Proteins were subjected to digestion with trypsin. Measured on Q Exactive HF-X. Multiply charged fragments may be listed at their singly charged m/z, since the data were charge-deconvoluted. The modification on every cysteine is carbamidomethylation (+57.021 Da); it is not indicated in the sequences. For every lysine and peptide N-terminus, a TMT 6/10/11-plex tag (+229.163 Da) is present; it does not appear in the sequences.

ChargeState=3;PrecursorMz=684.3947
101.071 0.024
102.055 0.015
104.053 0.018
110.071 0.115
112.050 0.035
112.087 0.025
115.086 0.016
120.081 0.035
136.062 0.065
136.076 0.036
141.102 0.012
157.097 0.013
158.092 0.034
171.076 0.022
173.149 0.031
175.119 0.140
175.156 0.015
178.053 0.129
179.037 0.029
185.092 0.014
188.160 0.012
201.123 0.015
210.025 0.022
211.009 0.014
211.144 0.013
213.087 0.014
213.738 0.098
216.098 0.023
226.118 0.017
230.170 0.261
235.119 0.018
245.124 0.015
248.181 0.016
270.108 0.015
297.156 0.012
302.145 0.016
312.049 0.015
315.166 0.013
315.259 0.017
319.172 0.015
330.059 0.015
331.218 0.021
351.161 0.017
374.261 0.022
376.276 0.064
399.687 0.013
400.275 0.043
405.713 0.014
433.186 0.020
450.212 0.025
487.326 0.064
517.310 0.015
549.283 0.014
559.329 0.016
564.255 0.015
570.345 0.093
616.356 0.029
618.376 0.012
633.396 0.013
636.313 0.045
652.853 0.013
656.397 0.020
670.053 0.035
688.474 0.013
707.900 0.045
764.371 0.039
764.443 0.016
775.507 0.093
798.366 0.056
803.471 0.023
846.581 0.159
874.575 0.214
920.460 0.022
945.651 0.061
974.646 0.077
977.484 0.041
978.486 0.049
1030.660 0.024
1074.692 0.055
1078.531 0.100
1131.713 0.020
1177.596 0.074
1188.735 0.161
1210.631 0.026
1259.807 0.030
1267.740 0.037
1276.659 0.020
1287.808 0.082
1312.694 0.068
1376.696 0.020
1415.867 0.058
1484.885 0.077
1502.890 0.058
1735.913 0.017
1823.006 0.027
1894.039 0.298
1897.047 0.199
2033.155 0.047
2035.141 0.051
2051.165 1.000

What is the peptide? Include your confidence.
1. TKSVVTGGVQSVMGSR: 99%

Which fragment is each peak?
101.071: imm. Q
104.053: imm. M
112.087: imm. R-NH3
158.092: y1-NH3
175.119: y1
216.098: int TGG
230.170: cleaved tag
245.124: y2-NH3
297.156: int VQS-H2O
302.145: y3-NH3
315.166: int VQS
319.172: y3
331.218: b1
433.186: y4-NH3
450.212: y4
487.326: b5²⁺
549.283: y5
636.313: y6
688.474: b2
764.371: y7
775.507: b3
846.581: a4
874.575: b4
920.460: y9
977.484: y10
978.486: y10+i
1074.692: b6
1078.531: y11
1131.713: b7
1177.596: y12
1188.735: b8
1259.807: a9
1276.659: y13
1287.808: b9
1415.867: b10
1484.885: b11-H2O
1502.890: b11
2051.165: precursor

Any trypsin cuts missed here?
Yes; the enzyme missed 1, after K2.